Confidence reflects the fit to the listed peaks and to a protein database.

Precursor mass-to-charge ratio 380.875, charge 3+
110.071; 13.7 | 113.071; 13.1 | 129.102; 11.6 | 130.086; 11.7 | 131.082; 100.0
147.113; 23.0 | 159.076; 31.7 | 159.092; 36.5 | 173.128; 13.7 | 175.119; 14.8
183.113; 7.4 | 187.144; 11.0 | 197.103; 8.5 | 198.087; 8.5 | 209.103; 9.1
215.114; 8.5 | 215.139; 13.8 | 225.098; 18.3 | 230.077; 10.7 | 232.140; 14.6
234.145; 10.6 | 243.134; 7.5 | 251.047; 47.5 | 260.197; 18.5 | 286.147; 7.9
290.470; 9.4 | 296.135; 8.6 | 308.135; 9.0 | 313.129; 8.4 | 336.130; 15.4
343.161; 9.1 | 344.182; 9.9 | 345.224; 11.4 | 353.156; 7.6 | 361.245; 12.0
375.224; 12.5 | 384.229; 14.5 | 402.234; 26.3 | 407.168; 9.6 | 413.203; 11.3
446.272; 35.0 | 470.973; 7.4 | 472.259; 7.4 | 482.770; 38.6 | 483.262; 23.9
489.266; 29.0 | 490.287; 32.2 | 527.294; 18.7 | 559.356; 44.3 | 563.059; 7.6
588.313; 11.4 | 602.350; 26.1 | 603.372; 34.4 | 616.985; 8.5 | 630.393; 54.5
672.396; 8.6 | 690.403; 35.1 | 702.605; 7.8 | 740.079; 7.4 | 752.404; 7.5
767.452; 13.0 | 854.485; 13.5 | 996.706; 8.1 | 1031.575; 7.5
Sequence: SAQSHAITLGR (high)
Elemental formula: C47H81N17O16; Monoisotopic mass: 1139.6047 Da; Bond coverage: 10 of 10; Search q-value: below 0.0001; From protein: Survival protein SurE-like phosphatase/nucleotidase domain-containing protein (CHLRE_10g436500v5, A8IGE2); Location: 44-54; Protein's organism: Chlamydomonas reinhardtii; Residues the ladder does not order: none
Peak labels:
131.082	a2
630.393	y6
559.356	y5
482.770	y9-H2O²⁺
446.272	y4
159.076	b2
483.262	y9-NH3²⁺
527.294	y10²⁺
225.098	internal SH
175.119	y1
232.140	y2
384.229	y7²⁺
215.139	internal IT
110.071	imm. H
854.485	y8
767.452	y7
375.224	y7-H2O²⁺
345.224	y3
187.144	internal IT-CO
209.103	internal HA
296.135	internal SHA
197.103	internal SH-CO
215.114	y2-NH3
353.156	internal QSH

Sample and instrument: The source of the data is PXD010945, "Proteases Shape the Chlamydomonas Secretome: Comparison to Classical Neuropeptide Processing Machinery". Taxonomy: Chlamydomonas reinhardtii. The sample: material: soluble secretome of mating gametes; extract: SDS-PAGE gel slice, tryptic digest. The protease here was trypsin. The data come from Orbitrap Fusion.